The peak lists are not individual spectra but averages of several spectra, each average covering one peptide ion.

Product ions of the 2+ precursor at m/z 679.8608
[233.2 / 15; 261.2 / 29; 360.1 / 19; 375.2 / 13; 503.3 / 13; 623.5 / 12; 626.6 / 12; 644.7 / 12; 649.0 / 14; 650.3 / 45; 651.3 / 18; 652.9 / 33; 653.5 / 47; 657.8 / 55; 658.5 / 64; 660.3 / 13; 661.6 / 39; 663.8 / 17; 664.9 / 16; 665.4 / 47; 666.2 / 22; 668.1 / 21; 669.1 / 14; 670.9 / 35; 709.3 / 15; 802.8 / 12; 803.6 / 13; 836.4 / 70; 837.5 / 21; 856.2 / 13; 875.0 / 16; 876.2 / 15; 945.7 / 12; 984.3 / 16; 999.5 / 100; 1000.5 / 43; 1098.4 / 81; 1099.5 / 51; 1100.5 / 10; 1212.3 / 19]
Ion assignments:
- 375.2: y3 +DLK
- 503.3: y4 +Q
- 650.3: y5 +F
- 836.4: y6 +W
- 999.5: y7 +Y
- 1098.4: y8 +V
- 623.5: y9 2+ +F
- 261.2: b2 +IF
- 360.1: b3 +V
- 709.3: b5 +YW
- 856.2: b6 +F
- 984.3: b7 +Q
- 233.2: a2
- 670.9: precursor-H2O 2+
- 651.3: y5 M+1
- 837.5: y6 M+1
- 1000.5: y7 M+1
First choice: IFVYWFQDLK
Posterior probability: 99%
Mods: none; Theoretical neutral mass: 1357.7071 Da; Intensity explained: 49%; Order not fixed by the main ion series: D8-K10

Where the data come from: Origin (species): Rattus norvegicus. Precursors were fragmented using CID. Fragment masses are of low resolution, good to about 0.5 m/z.